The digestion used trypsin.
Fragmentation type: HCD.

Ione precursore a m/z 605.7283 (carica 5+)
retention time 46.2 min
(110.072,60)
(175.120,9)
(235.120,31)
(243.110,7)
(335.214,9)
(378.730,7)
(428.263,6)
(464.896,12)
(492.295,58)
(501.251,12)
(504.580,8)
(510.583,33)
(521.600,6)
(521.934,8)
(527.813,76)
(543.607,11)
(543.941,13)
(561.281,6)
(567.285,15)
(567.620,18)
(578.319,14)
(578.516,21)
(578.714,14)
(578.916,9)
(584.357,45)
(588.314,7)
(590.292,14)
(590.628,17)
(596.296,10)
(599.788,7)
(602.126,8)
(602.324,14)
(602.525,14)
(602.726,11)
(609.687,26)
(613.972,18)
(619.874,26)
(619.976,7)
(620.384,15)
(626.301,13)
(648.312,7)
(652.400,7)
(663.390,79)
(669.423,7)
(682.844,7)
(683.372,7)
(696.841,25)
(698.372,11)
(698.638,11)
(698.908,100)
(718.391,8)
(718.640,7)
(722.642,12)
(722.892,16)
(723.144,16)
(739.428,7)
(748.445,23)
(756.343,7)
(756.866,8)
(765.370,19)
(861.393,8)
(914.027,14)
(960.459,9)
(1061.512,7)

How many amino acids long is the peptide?
Its length is 30 residues.

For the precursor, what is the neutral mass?
A neutral mass of 3023.605 Da follows from (m/z − 1.00728) × 5.

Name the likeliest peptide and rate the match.
HPPEQTNGVHTPPHVASALAGAVSPGALRR - very high

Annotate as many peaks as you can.
110.072 H immonium, 175.120 y1, 235.120 b2, 335.214 y6 2+, 378.730 y7 2+, 428.263 y8 2+, 464.896 b13 3+, 492.295 y10 2+, 510.583 b14 3+, 527.813 y11 2+, 543.607 b15 3+, 543.941 b15 3+ M+1, 567.285 b16 3+, 567.620 b16 3+ M+1, 578.319 y29 5+, 578.516 y29 5+ M+1, 578.714 y29 5+ M+2, 578.916 y29 5+ M+3, 584.357 y12 2+, 596.296 b17 3+, 599.788 b11 2+, 602.126 parent-H2O 5+, 602.324 parent-NH3 5+, 602.525 parent-NH3 5+ M+1, 602.726 parent-NH3 5+ M+2, 609.687 y19 3+, 619.874 y13 2+, 619.976 b18 3+, 648.312 b12 2+, 652.400 y6-NH3, 663.390 y14 2+, 669.423 y6, 696.841 b13 2+, 698.908 y15 2+, 739.428 y7-NH3, 748.445 y16 2+, 765.370 b14 2+, 861.393 b8, 914.027 y19 2+, 960.459 b9